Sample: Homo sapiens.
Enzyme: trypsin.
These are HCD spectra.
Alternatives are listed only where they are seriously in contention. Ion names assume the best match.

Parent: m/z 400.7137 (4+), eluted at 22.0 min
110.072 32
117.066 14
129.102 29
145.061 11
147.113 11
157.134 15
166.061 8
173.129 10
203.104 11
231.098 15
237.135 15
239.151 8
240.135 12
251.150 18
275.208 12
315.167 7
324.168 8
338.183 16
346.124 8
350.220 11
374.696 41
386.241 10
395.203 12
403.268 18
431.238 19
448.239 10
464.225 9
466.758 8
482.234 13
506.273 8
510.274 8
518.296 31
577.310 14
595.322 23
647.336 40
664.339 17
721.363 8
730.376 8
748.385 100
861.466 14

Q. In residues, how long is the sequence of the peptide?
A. 15 amino acid residues.

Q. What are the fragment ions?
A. 748.385: y6, 374.696: y6 2+, 647.336: y5, 110.072: immonium H, 518.296: y4, 129.102: y1-H2O, 431.238: y7 2+, 251.150: internal IH, 403.268: y3, 338.183: internal SIH, 237.135: internal HV, 231.098: internal TE, 117.066: a2, 861.466: y7, 395.203: b4, 275.208: y2, 240.135: b3-H2O, 203.104: internal TE-CO, 145.061: b2, 147.113: y1, 350.220: internal IHV, 448.239: y12 3+, 386.241: y3-NH3, 721.363: b8-H2O, 466.758: y8 2+, 346.124: internal TED, 324.168: y5 2+, 510.274: y9 2+, 730.376: y6-H2O, 315.167: y5-H2O 2+

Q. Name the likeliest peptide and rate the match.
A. GSIHVSSAITEDQKK
Confidence in the match: almost certain

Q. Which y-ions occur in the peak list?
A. y1, y2, y3, y4, y5, y6, y7, y8, y9 and y12.

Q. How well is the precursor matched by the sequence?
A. m/z calculated: 400.7139. Resulting error: -0.4 ppm.